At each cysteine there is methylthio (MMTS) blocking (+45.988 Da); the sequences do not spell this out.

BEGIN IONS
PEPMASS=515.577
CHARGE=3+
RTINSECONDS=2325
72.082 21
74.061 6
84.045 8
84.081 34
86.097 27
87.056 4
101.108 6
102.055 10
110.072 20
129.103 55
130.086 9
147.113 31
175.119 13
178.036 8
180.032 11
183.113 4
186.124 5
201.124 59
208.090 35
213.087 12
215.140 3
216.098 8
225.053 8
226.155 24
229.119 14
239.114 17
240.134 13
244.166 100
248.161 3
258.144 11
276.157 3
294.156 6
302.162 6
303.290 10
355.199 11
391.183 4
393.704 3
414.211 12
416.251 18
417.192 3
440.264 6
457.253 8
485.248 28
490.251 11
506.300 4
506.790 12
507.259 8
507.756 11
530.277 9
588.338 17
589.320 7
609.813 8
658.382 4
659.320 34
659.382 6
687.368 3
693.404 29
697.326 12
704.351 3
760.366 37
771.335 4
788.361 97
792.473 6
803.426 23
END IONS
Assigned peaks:
y1 147.113
y1(2+) 74.061
y2 276.157
y3 391.183
y4 490.251
y5 589.320
y6 704.351
b4 414.211
b5 485.248
b7 697.326
y1-H2O 129.103
y1-NH3 130.086
y2-H2O 258.144
a5 457.253
immonium V 72.082
immonium E-H2O 84.045
immonium K-NH3 84.081
immonium K 101.108
immonium E 102.055
Proposed sequence: ARGEAPDSGDVVDEK (very high, 99%)
Chemical formula: C62H101N19O27
Theoretical neutral mass: 1543.7114 Da
Matched intensity: 27%
Bonds covered: 9 of 14
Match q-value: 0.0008
Organism: Mus musculus
Likely interfering peptide: RMEIEEPK, charge 2, m/z 516.26; its peaks: y2 244.166, b3 417.192, b4 530.277, b5 659.320, b6 788.361

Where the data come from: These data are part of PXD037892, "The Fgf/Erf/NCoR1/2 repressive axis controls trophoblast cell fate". The origin of the sample is Mus musculus. Conditions of this sample: strain: TSGFP trophoblast stem cell line; material: trophoblast stem cells; genotype: Tbl1x-3xFlag overexpression; treatment: PD0325901; dose: 3 µM; extract: anti-FLAG co-immunoprecipitation of nuclear extract, on-bead digest; method: Q Exactive HF. Enzyme used for proteolysis: trypsin. The data were collected using HCD fragmentation.